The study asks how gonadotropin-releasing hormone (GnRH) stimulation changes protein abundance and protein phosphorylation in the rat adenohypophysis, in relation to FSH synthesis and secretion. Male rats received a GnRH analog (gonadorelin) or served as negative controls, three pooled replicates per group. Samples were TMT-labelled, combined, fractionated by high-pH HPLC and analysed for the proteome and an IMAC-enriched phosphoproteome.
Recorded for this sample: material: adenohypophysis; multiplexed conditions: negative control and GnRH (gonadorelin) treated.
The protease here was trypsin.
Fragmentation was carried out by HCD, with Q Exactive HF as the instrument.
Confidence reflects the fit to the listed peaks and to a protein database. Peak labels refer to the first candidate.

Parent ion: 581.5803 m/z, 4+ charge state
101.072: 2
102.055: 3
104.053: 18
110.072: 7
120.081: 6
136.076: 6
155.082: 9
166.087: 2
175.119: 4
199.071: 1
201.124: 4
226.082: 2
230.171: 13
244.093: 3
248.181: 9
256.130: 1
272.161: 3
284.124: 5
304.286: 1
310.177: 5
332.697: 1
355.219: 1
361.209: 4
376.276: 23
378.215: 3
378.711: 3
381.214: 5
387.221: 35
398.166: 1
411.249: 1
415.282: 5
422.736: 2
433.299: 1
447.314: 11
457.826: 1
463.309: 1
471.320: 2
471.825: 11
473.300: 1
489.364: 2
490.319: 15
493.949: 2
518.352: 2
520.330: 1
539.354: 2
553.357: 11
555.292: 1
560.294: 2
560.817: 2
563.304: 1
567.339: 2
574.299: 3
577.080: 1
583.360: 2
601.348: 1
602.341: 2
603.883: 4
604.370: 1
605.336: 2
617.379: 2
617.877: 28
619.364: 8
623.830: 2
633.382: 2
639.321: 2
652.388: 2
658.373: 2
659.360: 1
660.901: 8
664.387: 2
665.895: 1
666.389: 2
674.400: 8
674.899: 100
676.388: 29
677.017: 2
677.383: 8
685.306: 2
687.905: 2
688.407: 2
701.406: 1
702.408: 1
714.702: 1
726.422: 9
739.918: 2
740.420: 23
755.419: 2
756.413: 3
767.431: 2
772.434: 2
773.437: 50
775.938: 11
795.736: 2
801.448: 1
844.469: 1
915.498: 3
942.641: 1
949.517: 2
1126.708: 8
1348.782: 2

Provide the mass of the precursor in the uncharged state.
Taking the proton mass 1.00728 off the m/z and then multiplying by 4 gives 2322.292 Da.

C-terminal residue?
Lysine [K].

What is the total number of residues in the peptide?
Length: 14 residues.

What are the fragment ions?
376.276 y1, 490.319 y2, 619.364 y3, 676.388 y4, 773.437 y5, 387.221 y5++, 844.469 y6, 415.282 b3++, 942.641 b4, 471.825 b4++, 553.357 b5++, 617.877 b6++, 1348.782 b7, 674.899 b7++, 740.420 b8++, 775.938 b9++, 601.348 y3-H2O, 602.341 y3-NH3, 658.373 y4-H2O, 659.360 y4-NH3, 756.413 y5-NH3, 378.215 y5-H2O++, 378.711 y5-NH3++, 463.309 b4-NH3++, 665.895 b7-H2O++, 666.389 b7-NH3++, 767.431 b9-NH3++, 577.080 precursor-H2O++++, 155.082 int. PG, 226.082 int. EN-H2O, 244.093 int. EN, 284.124 int. PGE, 398.166 int. PGEN, 102.055 immonium E, 104.053 immonium M, 136.076 immonium Y, 230.171 intact tag

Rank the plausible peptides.
(+229.16)-LK(+229.16)EIYENMAPGENK(+229.16) [99%]